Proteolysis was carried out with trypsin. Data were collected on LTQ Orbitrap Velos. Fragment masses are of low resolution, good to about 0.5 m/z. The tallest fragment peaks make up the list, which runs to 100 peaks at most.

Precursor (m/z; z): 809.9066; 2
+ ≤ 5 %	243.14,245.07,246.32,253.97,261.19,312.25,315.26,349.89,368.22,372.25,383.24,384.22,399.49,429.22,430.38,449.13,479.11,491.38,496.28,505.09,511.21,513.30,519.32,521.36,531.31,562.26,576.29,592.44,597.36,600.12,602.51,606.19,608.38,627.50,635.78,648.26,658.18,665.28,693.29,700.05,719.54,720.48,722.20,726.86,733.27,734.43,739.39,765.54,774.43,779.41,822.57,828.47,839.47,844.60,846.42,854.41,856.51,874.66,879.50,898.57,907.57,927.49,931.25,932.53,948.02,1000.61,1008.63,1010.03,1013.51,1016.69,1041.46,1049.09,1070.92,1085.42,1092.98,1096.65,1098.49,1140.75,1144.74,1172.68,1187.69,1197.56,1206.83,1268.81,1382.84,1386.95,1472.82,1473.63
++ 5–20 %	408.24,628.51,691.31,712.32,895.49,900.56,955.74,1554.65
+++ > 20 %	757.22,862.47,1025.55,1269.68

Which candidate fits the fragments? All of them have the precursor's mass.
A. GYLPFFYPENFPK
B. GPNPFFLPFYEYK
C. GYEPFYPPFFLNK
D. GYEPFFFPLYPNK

C (GYEPFYPPFFLNK).

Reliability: 0.98
Matched peaks:
m/z 243.14: y2-H2O
m/z 383.24: y6 2+
m/z 513.30: y8 2+
m/z 521.36: y4
m/z 700.05: y11 2+
m/z 739.39: b6-H2O
m/z 757.22: b6
m/z 765.54: y6
m/z 862.47: y7
m/z 1025.55: y8
m/z 1172.68: y9
m/z 1269.68: y10